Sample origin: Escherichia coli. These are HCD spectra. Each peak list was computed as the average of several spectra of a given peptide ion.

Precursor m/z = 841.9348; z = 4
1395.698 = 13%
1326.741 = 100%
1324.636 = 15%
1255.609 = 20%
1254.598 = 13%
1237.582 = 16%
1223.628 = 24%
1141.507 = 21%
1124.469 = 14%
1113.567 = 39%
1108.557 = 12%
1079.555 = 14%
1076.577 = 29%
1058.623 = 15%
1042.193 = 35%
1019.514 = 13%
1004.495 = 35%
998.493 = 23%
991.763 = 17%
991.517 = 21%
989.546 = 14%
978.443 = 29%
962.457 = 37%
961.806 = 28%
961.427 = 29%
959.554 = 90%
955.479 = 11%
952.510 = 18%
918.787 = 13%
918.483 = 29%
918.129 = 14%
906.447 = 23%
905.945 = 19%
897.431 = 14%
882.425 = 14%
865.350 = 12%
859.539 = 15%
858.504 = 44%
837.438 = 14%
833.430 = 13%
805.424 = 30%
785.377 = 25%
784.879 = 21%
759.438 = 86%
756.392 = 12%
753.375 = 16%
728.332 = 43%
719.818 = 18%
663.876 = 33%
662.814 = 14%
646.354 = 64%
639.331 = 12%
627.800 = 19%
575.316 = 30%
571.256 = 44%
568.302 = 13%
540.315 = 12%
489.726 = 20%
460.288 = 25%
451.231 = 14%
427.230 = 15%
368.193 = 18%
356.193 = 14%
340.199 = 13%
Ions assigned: {"959.554": "y9", "759.438": "y7", "646.354": "y6", "571.256": "b9++", "858.504": "y8", "728.332": "b13++", "575.316": "y5", "961.427": "b8-NH3", "978.443": "b8", "785.377": "b14++ iso1", "460.288": "y4", "906.447": "b16++ iso1", "784.879": "b14++", "1141.507": "b9", "489.726": "b8++", "627.800": "b10++", "905.945": "b16++", "719.818": "b13-NH3++", "1058.623": "y10", "837.438": "parent-H2O++++", "1124.469": "b9-NH3", "897.431": "b16-NH3++", "1079.555": "y30+++", "1395.698": "b26++", "1019.514": "b18++", "1254.598": "b10", "865.350": "b7", "955.479": "b17++"}
ID: QHGHEEFIYLSGGILEVQPGN[Deamidated]VTVLADTAIR
Assignment confidence: 98%
PTMs: deamidation on N21
Chemical formula: C150H234N40O48
Explained intensity: 50%
Source protein: ATP synthase epsilon chain (atpC, P0A6E6)
Location: 56-86
Species: Escherichia coli
Order taken from the database: H2-F7, S11-G13, L15-E16, P19-N21, T28-R31